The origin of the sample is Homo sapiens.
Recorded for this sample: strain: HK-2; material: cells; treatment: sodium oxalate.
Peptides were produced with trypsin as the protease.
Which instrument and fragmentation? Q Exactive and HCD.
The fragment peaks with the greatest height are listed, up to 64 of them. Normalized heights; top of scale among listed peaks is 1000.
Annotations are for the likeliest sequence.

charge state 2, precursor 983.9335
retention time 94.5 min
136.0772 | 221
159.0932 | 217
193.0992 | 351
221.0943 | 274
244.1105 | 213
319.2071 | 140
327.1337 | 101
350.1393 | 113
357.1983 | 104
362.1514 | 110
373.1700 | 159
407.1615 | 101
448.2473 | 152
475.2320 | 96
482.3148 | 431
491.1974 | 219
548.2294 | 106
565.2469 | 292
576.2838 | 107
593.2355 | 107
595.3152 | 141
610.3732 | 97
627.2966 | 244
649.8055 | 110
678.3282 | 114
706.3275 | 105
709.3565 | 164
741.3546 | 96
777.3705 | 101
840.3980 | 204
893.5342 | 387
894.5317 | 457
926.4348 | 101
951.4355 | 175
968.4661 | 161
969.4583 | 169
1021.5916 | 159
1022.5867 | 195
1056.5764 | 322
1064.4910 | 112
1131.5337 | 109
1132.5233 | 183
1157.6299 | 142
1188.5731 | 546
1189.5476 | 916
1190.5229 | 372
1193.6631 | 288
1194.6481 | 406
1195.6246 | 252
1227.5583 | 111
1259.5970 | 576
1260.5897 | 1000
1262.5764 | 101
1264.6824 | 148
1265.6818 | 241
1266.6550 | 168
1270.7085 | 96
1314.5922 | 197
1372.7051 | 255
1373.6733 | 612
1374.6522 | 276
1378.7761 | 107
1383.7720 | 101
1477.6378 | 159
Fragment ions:
immonium Y	136.0772
b_3	327.1337
y_4	576.2838
y_8	1064.4910
y_9	1227.5583
y_10	1314.5922
y_11	1477.6378
Call: DPNYYSYLEMDLQC[Carbamidomethyl]R
Posterior probability: 65%
Measured neutral mass: 1965.852 Da